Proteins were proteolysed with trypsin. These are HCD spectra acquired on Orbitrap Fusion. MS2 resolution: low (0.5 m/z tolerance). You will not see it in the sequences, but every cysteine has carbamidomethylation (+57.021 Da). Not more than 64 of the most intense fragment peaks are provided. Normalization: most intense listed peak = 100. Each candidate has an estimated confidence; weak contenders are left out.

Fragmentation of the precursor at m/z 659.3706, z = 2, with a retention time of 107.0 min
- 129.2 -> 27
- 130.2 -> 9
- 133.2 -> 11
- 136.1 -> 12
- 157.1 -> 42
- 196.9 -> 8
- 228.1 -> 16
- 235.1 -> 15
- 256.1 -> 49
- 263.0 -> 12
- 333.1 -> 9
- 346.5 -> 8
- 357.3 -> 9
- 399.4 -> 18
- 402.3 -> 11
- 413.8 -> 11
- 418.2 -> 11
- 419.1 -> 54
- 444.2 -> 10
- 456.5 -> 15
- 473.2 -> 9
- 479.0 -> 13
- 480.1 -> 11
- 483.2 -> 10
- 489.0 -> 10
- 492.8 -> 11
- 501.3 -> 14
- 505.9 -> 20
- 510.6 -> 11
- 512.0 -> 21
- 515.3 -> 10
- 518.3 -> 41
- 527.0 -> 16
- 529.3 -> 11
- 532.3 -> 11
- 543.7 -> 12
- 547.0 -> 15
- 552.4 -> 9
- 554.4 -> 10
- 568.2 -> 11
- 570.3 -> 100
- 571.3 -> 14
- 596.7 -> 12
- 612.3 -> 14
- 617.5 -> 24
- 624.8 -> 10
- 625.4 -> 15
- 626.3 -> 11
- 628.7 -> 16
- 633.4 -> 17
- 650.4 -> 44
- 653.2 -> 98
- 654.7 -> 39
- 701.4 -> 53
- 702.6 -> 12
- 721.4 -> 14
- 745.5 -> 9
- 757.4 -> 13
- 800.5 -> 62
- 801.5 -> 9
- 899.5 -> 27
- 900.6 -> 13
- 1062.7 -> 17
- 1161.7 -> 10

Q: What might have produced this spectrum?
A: [Carbamyl]-LVYVVMPGGIAR 90%

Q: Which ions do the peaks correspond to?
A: a(1) (129.2), immonium Y (136.1), b(1) (157.1), a(2) or y(2)-H2O (228.1), b(2) (256.1), b(3) (419.1), y(5) (473.2), b(4) (518.3), y(6) (570.3), y(6) isotope (571.3), b(5) (617.5), p-H2O++ (650.4), y(7) (701.4), y(7) isotope (702.6), y(8) (800.5), y(8) isotope (801.5), y(9) (899.5), y(9) isotope (900.6), y(10) (1062.7), y(11) (1161.7)

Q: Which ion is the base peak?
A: The peak at m/z 570.3 is the ion y(6), which here means the last 6 residues (PGGIAR), charge 1+.

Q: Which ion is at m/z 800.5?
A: m/z 800.5 is assigned as y(8), that is, the last 8 residues (VMPGGIAR), charge 1+.